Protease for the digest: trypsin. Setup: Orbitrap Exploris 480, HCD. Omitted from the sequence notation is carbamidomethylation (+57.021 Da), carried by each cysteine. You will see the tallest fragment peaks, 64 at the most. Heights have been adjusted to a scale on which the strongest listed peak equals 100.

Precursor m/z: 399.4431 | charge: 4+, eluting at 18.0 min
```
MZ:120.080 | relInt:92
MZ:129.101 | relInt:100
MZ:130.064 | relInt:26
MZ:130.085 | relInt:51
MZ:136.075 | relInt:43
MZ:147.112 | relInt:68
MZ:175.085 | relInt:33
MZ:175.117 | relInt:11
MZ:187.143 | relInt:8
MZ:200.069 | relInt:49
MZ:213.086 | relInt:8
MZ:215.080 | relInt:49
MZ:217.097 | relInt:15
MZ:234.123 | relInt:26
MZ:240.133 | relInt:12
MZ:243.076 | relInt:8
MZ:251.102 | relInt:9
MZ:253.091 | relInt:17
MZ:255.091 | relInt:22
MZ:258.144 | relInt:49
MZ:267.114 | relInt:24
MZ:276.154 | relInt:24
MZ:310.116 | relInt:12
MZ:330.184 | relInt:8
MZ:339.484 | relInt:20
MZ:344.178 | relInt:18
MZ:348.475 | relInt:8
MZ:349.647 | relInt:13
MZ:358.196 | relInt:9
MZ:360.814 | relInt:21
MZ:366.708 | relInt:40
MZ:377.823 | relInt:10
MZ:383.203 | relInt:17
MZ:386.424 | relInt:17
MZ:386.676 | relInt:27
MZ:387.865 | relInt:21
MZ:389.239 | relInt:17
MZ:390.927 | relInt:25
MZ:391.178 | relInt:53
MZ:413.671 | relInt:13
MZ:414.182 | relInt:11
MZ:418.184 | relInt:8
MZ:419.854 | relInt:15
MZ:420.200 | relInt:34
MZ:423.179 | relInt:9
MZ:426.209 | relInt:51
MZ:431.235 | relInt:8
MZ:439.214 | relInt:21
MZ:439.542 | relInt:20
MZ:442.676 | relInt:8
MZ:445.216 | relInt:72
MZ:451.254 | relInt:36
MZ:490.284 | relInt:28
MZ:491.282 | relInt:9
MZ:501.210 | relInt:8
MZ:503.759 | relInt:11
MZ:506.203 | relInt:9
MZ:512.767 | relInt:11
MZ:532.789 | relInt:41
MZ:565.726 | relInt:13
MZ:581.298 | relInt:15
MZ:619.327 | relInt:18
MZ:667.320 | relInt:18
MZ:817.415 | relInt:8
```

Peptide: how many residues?
Residues: 13.

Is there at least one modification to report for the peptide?
No reportable modification.

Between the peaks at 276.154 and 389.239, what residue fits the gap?
The spacing comes out at 113.085. That corresponds to leucine or isoleucine (L/I), residue mass 113.084.

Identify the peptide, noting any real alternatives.
NFGDHYNKETLEK
Match confidence: 99%

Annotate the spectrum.
- y(1)-H2O, 129.10
- immonium F, 120.08
- y(11)+++, 445.22
- y(1), 147.11
- y(10)+++, 426.21
- y(1)-NH3, 130.09
- y(2)-H2O, 258.14
- immonium Y, 136.08
- y(4), 490.28
- a(2), 234.12
- y(2), 276.15
- y(9)+++, 387.87
- y(5), 619.33
- y(11)++, 667.32
- int(ETL), 344.18
- y(3), 389.24
- y(9)++, 581.30
- y(8)-H2O++, 503.76
- y(8)++, 512.77
- y(7)++, 431.24